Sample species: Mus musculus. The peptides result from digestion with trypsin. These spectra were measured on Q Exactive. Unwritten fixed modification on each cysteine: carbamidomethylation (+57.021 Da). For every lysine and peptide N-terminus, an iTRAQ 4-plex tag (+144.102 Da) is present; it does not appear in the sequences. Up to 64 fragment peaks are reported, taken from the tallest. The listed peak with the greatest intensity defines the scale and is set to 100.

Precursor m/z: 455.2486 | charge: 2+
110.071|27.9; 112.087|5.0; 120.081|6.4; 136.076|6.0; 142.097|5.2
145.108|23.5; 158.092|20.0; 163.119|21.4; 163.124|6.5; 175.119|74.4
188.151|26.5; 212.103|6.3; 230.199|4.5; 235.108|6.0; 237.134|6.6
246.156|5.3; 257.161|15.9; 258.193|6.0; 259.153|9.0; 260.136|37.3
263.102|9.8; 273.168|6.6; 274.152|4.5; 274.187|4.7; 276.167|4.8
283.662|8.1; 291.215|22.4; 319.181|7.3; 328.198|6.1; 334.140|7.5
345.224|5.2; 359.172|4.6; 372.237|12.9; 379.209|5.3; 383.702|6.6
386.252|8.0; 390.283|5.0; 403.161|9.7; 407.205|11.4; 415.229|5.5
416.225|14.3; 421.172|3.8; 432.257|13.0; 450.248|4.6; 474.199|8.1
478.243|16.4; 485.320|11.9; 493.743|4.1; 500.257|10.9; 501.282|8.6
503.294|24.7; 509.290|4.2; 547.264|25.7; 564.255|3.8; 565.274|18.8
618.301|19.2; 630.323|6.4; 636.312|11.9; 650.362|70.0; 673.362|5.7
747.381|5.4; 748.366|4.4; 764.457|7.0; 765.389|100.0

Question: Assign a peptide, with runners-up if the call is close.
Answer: DFASAVR - 99%

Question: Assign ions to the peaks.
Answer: 175.12 is y1+; 650.36 is y6+; 260.14 is b1+; 547.26 is b4-H2O+; 503.29 is y5+; 145.11 is whole tag; 158.09 is y1-NH3+; 618.30 is b5-H2O+; 565.27 is b4+; 478.24 is b3+; 257.16 is y2-NH3+; 432.26 is y4+; 636.31 is b5+; 407.21 is b2+; 120.08 is imm. F; 328.20 is y3-NH3+; 415.23 is y4-NH3+; 379.21 is a2+; 345.22 is y3+; 112.09 is imm. R-NH3; 274.19 is y2+; 450.25 is a3+